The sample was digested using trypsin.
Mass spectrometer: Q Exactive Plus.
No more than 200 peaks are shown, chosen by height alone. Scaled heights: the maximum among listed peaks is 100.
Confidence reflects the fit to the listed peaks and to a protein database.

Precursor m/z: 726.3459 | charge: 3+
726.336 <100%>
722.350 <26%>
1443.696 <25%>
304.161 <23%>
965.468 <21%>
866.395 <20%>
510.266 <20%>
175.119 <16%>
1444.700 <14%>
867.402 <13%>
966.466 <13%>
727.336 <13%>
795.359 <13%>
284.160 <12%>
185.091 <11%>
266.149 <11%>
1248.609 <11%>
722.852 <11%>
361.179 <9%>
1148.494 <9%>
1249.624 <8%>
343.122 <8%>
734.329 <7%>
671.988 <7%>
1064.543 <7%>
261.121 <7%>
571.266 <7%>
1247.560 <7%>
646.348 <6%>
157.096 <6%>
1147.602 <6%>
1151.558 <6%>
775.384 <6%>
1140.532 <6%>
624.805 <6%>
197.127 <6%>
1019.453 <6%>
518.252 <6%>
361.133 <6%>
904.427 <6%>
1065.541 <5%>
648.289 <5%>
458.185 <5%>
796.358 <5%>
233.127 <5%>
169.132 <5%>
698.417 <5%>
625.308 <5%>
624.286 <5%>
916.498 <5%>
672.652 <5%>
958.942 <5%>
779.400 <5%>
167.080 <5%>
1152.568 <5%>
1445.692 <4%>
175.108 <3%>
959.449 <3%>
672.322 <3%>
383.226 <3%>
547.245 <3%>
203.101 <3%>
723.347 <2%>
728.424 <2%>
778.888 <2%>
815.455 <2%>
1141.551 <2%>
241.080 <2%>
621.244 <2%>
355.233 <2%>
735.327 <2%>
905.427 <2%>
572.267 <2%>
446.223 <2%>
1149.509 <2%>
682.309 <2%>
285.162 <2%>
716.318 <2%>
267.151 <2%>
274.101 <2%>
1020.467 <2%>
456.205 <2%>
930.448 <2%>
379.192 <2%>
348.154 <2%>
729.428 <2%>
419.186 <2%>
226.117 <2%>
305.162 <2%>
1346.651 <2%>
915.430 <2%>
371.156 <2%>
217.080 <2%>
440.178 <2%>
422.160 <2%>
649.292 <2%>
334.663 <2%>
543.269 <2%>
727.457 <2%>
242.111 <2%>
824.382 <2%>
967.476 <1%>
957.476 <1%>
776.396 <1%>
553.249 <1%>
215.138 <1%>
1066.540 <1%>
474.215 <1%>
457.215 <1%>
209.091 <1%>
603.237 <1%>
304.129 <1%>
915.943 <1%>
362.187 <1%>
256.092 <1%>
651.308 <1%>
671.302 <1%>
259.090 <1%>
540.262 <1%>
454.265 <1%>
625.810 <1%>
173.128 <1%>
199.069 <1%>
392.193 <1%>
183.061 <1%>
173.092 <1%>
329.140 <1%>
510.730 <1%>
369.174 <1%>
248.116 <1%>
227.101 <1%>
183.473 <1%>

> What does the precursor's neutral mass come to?
2176.016 Da, from (m/z − 1.00728) × 3.

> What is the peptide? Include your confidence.
  YPSGSEIPVVEDEEKVDER | very high, 99%

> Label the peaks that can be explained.
y1+ (175.119), a2+ (233.127), int. PSG (242.111), int. GSE-H2O (256.092), b2+ (261.121), int. GSE (274.101), y2+ (304.161), y2+ 13C (305.162), int. PSGS (329.140), b3+ (348.154), int. SGSE (361.133), y6-H2O++ (379.192), y3+ (419.186), int. PSGSE (458.185), y4+ (518.252), int. PVVED (540.262), int. PSGSEI (571.266), int. PSGSEI 13C (572.267), b6-H2O+ (603.237), b6+ (621.244), y10++ (624.286), y5+ (646.348), y18+++ (671.988), y18+++ 13C (672.322), y18+++ 13C2 (672.652), b7-H2O+ (716.318), y12++ (722.350), y12++ 13C (722.852), precursor+++ (726.336), b7+ (734.329), b7+ 13C (735.327), y6+ (775.384), y13++ (778.888), y7+ (904.427), y7+ 13C (905.427), y16++ (915.430), b9+ (930.448), y17++ (958.942), y17++ 13C (959.449), y8+ (1019.453), b11-H2O+ (1140.532), y9+ (1148.494), y10+ (1247.560), y11+ (1346.651), y12+ (1443.696), y12+ 13C (1444.700), y12+ 13C2 (1445.692)